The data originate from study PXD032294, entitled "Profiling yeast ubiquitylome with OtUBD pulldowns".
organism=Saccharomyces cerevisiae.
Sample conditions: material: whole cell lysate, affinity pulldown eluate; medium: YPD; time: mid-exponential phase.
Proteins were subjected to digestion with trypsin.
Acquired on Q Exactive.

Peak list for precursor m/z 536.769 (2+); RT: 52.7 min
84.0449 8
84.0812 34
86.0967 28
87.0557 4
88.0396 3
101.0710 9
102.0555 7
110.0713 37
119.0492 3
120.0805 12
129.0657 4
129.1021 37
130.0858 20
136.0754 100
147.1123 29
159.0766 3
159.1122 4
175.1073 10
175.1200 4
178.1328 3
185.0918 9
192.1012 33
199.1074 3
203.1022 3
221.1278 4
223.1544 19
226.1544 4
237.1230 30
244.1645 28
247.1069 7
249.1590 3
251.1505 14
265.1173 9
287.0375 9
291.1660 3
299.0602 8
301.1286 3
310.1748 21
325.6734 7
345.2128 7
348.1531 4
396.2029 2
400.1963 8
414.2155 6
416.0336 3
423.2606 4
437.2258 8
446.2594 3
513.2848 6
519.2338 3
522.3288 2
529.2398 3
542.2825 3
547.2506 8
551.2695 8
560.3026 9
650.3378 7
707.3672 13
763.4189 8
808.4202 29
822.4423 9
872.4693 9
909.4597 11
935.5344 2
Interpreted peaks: K-NH3 immonium 84.0812, N immonium 87.0557, F immonium 120.0805, y1-H2O+ 129.1021, y1-NH3+ 130.0858, Y immonium 136.0754, y1+ 147.1123, internal-TT-CO 175.1073, internal-TT-H2O 185.0918, internal-TP 199.1074, internal-TT 203.1022, y2-H2O+ 226.1544, a2+ 237.1230, y2+ 244.1645, b2-H2O+ 247.1069, b2+ 265.1173, y3+ 345.2128, b3-H2O+ 348.1531, y7-NH3++ 396.2029, y4+ 446.2594, y5+ 560.3026, y6+ 707.3672, y7+ 808.4202, y8+ 909.4597
Top candidate: YTTFNTTPK
Match probability: 99%
Modified residues: none
Molecular formula: C49H73N11O16
Calculated mass: 1071.5237 Da
Bond coverage: 8 of 8
From protein: Alanine/arginine aminopeptidase (AAP1, P37898)
Organism: Saccharomyces cerevisiae
Neutral mass: 1071.523 Da
Residues the ladder does not order: none